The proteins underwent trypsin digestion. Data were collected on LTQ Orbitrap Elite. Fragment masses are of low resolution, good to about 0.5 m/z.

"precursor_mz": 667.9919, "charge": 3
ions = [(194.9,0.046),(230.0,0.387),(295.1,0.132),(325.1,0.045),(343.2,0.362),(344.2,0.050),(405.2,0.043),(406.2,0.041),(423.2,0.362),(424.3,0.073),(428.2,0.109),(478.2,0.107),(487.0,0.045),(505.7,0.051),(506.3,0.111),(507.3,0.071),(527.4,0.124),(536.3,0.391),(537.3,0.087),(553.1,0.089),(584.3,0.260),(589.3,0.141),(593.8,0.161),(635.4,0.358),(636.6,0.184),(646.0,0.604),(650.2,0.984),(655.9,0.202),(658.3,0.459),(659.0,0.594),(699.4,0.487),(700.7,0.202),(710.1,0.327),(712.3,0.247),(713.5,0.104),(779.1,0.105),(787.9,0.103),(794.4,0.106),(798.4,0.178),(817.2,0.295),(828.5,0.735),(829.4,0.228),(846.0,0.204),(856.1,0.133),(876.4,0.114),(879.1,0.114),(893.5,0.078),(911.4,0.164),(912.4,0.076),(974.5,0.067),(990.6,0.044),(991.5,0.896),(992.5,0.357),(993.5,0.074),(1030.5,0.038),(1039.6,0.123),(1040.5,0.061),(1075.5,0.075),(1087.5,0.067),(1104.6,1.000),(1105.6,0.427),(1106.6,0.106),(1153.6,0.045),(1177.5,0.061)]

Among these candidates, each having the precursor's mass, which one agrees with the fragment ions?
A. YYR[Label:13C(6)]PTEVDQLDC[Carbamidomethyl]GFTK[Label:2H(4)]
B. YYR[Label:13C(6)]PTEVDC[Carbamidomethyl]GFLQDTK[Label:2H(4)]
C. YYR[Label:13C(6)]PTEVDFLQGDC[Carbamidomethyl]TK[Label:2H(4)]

C

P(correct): 99%
Fragment annotation: 527.4: y4, 584.3: y5, 712.3: y6, 487.0: y8^2, 1087.5: y9, 593.8: y10^2, 658.3: y11^2, 1030.5: b8, 1177.5: b9, 589.3: b9^2, 646.0: b10^2, 710.1: b11^2, 876.4: b14^2, 798.4: b6-H2O